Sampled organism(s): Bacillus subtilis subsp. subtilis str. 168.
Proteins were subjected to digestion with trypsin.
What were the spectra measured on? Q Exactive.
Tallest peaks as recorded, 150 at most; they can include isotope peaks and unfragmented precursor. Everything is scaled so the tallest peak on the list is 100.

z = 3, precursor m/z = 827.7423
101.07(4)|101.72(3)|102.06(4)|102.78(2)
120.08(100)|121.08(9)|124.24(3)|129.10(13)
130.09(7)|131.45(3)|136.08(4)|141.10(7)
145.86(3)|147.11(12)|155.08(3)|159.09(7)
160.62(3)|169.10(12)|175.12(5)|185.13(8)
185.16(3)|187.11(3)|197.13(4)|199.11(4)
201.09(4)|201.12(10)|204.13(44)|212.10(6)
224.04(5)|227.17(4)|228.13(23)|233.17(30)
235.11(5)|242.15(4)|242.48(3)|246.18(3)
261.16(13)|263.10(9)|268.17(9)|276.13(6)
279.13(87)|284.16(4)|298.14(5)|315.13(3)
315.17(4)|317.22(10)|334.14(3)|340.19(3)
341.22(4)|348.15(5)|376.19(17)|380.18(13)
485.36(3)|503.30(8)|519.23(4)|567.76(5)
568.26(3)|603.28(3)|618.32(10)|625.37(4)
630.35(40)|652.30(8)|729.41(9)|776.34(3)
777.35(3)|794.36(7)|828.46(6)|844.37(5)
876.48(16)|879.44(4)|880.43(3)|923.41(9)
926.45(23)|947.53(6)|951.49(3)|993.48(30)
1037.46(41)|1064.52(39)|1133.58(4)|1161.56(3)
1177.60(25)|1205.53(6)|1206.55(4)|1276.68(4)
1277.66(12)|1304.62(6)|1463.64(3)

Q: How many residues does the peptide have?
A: Residues: 22.

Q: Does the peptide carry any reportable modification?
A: No, none to report.

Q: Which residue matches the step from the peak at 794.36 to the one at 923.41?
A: The gap equals 129.05 and corresponds to glutamate (E), which has a residue mass of 129.04.

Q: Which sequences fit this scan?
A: FLDFEAAENPAVIANNFDWIGK (secure, 99%)

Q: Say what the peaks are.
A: 120.08 -> F immonium | 204.13 -> y2 | 1037.46 -> b9 | 1064.52 -> y9 | 233.17 -> a2 | 993.48 -> y8 | 1177.60 -> y10 | 376.19 -> b3 | 129.10 -> y1-18 | 261.16 -> b2 | 169.10 -> internal PA | 147.11 -> y1 | 618.32 -> y5 | 317.22 -> y3 | 263.10 -> internal DF | 923.41 -> b8 | 268.17 -> internal PAV | 121.08 -> F immonium M+1 | 652.30 -> b5 | 185.13 -> internal IA | 503.30 -> y4 | 130.09 -> y1-17 | 141.10 -> internal PA-28 | 794.36 -> b7 | 159.09 -> W immonium | 212.10 -> internal NP | 1304.62 -> b12 | 1205.53 -> b11 | 348.15 -> internal FEA | 235.11 -> internal DF-28 | 1276.68 -> y11 | 201.09 -> internal EA | 102.06 -> E immonium | 879.44 -> y7 | 315.13 -> internal AEN | 187.11 -> y2-17